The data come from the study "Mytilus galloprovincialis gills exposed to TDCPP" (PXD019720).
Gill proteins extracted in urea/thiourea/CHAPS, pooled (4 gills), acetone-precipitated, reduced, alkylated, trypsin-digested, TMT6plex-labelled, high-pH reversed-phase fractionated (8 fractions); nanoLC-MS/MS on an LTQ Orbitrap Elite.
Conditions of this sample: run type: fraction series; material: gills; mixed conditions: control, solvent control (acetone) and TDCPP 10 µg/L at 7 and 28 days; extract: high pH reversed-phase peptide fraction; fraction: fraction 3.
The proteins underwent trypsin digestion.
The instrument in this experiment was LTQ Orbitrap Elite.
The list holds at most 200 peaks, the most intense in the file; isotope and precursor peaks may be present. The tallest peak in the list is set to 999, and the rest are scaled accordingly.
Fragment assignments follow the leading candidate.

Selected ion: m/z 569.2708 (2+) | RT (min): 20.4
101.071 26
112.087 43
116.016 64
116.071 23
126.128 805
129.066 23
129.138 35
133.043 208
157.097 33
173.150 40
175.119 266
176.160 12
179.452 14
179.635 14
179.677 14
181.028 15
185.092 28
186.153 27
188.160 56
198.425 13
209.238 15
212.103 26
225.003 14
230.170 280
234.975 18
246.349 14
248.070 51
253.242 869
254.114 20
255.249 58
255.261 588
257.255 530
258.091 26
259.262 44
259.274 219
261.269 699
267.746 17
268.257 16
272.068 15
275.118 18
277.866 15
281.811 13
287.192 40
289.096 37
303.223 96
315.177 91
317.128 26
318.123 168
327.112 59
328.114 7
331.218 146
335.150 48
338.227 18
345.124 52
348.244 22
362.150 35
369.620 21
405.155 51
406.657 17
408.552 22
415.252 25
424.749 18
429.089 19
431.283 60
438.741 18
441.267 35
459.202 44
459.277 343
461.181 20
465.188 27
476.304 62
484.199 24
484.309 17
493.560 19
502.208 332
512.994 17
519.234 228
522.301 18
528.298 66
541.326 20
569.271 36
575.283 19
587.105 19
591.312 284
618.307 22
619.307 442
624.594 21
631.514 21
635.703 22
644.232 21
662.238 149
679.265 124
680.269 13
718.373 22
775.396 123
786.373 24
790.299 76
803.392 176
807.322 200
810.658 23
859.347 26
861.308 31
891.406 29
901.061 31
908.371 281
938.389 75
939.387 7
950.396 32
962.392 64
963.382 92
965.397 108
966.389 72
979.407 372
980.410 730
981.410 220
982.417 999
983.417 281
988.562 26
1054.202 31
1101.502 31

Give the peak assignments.
y1: 175.119
y2: 335.150
y4: 519.234
y5: 679.265
y6: 807.322
b1: 331.218
b2: 459.277
b3: 619.307
b5: 803.392
y2-NH3: 318.123
y3-NH3: 405.155
y4-NH3: 502.208
y5-NH3: 662.238
y6-NH3: 790.299
b2-H2O: 441.267
a1: 303.223
a2: 431.283
a3: 591.312
a5: 775.396
precursor²⁺: 569.271
internal C(cam)PS-H2O: 327.112
internal C(cam)PS: 345.124
imm(Q): 101.071
imm(R-NH3): 112.087
imm(C(cam)): 133.043
intact tag: 230.170
reporter ion: 126.128
reporter ion: 129.138
internal C(cam)PS-H2O 13C: 328.114
y5 13C: 680.269

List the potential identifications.
(tmt)-TQC(cam)PSC(cam)R
Estimated confidence: fairly high
Other candidates: -

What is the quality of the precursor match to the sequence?
The calculated m/z equals 569.2708; accordingly, the error equals +0.1 ppm.

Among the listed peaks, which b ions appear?
b1, b2, b3 and b5.

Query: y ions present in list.
y1, y2, y4, y5 and y6.

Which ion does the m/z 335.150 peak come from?
The annotation at m/z 335.150 is y2, which stands for the last 2 residues (CR), charge 1+.